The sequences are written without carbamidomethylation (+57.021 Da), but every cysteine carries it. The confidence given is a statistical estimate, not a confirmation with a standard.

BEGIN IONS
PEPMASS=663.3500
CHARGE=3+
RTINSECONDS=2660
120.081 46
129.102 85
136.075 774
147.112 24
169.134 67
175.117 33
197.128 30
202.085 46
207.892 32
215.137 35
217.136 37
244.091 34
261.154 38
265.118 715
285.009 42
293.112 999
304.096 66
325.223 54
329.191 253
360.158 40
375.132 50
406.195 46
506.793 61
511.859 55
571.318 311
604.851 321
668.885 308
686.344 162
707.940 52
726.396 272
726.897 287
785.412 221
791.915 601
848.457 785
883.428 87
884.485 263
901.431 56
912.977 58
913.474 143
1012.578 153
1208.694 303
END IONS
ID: YEIMDGAPVKGESIPIRL
How sure: tentative, 60%
Precursor neutral mass: 1987.028 Da
Fragment annotation: Y immonium at 136.075, internal-DGA at 244.091, a2 at 265.118, b2 at 293.112, internal-MDG at 304.096, internal-PVK at 325.223, internal-IMD at 360.158, internal-MDGA at 375.132, b3 at 406.195

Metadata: The analysed material came from Homo sapiens. The experiment used HCD for fragmentation.